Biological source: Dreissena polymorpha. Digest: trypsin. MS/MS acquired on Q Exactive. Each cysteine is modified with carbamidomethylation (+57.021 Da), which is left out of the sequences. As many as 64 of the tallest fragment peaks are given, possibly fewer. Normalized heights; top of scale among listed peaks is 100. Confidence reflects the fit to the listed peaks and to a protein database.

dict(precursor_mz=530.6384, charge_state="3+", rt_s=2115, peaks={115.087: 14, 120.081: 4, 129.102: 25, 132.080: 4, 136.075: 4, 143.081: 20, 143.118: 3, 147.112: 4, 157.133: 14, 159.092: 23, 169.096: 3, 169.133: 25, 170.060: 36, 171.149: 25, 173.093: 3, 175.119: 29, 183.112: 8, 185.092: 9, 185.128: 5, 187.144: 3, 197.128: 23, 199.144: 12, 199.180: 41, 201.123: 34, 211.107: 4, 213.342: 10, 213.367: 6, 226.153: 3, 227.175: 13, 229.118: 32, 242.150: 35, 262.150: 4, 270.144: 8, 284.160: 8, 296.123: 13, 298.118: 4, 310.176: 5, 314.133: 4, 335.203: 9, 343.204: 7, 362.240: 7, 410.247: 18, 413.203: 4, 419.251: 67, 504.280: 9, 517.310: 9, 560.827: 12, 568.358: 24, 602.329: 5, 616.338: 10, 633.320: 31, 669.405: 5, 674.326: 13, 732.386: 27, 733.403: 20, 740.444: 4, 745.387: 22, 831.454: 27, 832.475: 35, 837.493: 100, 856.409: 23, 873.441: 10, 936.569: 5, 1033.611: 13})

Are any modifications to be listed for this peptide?
No, there is none to report.

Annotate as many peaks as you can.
[(175.119, "y1 +R"), (343.204, "y3 +PA"), (568.358, "y5 +PK"), (669.405, "y6 +T"), (335.203, "y6(2+)"), (740.444, "y7 +A"), (837.493, "y8 +P"), (419.251, "y8(2+)"), (936.569, "y9 +V"), (1033.611, "y10 +P"), (517.310, "y10(2+)"), (560.827, "y11(2+) +S"), (143.081, "b2 +AA"), (242.150, "b3 +V"), (410.247, "y8-H2O(2+)"), (616.338, "y12-H2O(2+)"), (115.087, "a2"), (270.144, "PAT internal"), (284.160, "SPV internal"), (296.123, "ESP-H2O internal"), (314.133, "ESP internal"), (413.203, "VESP internal")]

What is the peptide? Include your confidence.
AAVVESPVPATPKPAR
ID confidence: high, 99%
Other contenders: none in contention